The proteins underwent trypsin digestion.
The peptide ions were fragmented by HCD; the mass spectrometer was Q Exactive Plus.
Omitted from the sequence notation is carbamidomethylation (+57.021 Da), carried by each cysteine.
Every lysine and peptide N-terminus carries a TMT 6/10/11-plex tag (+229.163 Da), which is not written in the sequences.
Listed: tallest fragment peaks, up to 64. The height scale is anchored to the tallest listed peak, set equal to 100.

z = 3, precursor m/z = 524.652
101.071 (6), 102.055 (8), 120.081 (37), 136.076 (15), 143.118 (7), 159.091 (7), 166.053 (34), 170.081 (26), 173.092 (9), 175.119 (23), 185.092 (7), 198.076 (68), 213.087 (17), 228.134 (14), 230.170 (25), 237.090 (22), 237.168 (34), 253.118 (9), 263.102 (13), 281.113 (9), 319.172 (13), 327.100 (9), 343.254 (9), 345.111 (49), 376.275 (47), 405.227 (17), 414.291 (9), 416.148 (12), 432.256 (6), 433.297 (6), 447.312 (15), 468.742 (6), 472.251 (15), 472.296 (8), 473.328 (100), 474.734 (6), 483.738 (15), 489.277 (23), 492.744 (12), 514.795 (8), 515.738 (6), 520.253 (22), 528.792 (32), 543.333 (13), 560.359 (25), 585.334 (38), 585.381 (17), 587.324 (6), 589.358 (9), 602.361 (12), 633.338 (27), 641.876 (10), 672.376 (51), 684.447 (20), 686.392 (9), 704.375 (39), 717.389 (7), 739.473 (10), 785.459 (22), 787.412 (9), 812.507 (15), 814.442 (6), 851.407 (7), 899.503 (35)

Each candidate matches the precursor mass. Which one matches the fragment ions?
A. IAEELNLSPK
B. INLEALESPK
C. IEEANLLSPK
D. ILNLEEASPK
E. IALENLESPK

Chosen: A (IAEELNLSPK). b and y ions matched in the spectrum: 10 for A, 5 for B, 8 for C, 6 for D and 6 for E.

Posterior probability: 99%
Annotation:
473.328 → y2
672.376 → b4
376.275 → y1
899.503 → b6
237.168 → y2^2
230.170 → whole tag
560.359 → y3
785.459 → b5
543.333 → b3
414.291 → b2
343.254 → b1
102.055 → immonium E